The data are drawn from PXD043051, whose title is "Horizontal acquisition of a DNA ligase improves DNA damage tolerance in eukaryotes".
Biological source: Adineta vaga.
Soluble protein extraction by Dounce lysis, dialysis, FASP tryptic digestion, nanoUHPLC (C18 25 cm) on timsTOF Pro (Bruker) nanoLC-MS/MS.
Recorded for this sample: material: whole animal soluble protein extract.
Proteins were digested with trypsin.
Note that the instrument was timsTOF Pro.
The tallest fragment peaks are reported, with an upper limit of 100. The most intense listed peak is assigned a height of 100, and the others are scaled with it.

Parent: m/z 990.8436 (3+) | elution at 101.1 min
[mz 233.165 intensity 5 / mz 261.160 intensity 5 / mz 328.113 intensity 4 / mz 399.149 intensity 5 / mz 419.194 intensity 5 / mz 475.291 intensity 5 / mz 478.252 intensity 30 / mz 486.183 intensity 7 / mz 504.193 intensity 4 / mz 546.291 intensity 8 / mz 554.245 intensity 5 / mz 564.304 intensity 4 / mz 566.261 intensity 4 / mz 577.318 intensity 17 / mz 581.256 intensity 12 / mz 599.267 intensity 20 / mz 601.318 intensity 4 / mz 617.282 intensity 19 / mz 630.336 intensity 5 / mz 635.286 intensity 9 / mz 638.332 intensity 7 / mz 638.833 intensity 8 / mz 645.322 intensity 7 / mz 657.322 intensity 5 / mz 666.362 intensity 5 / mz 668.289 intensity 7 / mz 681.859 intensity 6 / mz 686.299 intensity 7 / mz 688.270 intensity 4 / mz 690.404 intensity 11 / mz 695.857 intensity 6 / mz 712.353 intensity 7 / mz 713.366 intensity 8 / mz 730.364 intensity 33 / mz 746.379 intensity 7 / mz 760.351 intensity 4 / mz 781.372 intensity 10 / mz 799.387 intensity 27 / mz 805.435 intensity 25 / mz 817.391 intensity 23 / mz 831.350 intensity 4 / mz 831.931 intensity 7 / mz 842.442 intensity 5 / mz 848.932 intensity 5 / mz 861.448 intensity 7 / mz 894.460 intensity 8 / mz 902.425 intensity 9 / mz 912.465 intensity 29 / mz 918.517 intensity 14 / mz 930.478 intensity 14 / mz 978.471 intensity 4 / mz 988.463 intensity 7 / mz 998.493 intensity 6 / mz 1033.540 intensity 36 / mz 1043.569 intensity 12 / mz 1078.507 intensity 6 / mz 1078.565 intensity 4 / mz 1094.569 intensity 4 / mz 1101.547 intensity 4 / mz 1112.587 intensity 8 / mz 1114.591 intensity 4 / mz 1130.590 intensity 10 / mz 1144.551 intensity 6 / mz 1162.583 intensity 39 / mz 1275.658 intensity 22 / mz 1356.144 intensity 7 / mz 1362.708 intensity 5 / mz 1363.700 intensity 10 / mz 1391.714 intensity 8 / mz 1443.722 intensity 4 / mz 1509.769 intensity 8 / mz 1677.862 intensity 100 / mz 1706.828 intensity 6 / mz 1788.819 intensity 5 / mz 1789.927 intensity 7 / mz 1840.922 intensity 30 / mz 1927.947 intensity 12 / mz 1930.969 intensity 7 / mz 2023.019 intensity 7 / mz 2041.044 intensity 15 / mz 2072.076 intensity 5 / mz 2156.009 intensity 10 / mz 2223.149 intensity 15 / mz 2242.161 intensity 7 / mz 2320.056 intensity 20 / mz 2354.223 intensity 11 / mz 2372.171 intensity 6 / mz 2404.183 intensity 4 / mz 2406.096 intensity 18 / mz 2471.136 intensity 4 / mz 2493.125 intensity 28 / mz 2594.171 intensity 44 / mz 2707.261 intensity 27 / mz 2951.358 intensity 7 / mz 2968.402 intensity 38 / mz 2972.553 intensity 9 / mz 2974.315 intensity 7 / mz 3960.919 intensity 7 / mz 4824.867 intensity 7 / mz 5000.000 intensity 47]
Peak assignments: y4 478.252; y5 +V 577.318; y6 +L 690.404; y7 +D 805.435; y8 +L 918.517; y9 +D 1033.540; y10 +E 1162.583; y11 +I 1275.658; y11++ 638.332; y12 +S 1362.708; y12++ 681.859; y13 +F 1509.769; y15 +PA 1677.862; y16 +Y 1840.922; y17 +S 1927.947; y18 +I 2041.044; y21 +LSI 2354.223; b5 504.193; b6 +L 617.282; b7 +L 730.364; b8 +S 817.391; b9 +I 930.478; b10 +I 1043.569; b11 +S 1130.590; y13-H2O++ 746.379; y18-H2O 2023.019; y20-H2O 2223.149; b3-H2O 328.113; b4-H2O 399.149; b5-H2O 486.183; b6-H2O 599.267; b7-H2O 712.353; b8-H2O 799.387; b9-H2O 912.465; b11-H2O 1112.587; b14-H2O 1443.722; internal SYPA 419.194; internal PAFSIE 645.322; y11++ M+1 638.833
Assignment: ETDASLLSIISYPAFSIEDLDLVTETK
Confidence in the match: very high
Theoretical neutral mass: 2969.5009 Da | Mass error: +2.7 ppm | Backbone bonds with an ion: 18 of 26 | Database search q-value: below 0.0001 | Order taken from the database: E1-S5, P13-A14, T24-K27